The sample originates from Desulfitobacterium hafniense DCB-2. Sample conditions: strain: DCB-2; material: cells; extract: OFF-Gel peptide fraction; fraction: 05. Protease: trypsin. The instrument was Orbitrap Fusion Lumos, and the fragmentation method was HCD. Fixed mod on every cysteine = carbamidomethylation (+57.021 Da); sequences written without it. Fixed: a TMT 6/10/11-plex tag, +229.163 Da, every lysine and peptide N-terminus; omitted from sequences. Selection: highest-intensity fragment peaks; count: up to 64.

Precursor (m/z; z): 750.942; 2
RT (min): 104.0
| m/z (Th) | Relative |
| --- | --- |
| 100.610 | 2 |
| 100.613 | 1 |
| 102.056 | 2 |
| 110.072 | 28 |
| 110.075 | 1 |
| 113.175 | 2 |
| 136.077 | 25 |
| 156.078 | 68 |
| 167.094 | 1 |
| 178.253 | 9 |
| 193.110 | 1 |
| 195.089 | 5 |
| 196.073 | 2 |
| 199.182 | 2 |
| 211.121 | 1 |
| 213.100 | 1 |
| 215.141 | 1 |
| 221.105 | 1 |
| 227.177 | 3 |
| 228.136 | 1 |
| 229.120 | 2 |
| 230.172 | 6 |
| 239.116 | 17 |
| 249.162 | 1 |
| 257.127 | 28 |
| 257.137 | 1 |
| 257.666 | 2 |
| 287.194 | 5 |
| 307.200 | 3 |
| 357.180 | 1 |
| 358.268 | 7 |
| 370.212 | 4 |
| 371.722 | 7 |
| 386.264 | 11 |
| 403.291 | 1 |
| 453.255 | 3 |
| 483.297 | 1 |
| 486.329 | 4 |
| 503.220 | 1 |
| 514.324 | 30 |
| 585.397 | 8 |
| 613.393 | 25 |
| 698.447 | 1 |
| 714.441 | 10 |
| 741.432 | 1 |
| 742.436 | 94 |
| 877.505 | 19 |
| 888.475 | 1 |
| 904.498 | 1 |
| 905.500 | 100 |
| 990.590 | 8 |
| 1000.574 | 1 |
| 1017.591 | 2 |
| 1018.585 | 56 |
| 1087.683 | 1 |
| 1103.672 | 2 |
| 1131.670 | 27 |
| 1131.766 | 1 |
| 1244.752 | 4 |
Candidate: GVQVEYILLTH
Confidence: very high, 99%
Chemical formula: C67[13C]4H114N15[15N]O19
Monoisotopic mass: 1499.8551 Da
Backbone bonds with an ion: 10 of 10
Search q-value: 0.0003
From protein: Beta-lactamase domain protein (Dhaf_3607, B8FQT7)
Protein positions: 45-55
Cleavage: one end was not made by the enzyme
Matched peaks:
y1: 156.078
y2: 257.127
y3: 370.212
y4: 483.297
b1: 287.194
b2: 386.264
b3: 514.324
b4: 613.393
b5: 742.436
b6: 905.500
b7: 1018.585
b8: 1131.670
b9: 1244.752
y2-H2O: 239.116
y6-H2O: 741.432
b7-H2O: 1000.574
a2: 358.268
a3: 486.329
a4: 585.397
a5: 714.441
a6: 877.505
a7: 990.590
a8: 1103.672
internal IL-CO: 199.182
internal LT: 215.141
internal IL: 227.177
internal VQ: 228.136
internal VE: 229.120
internal QVE: 357.180
Imm-E: 102.056
Imm-H: 110.072
Imm-Y: 136.077
whole tag: 230.172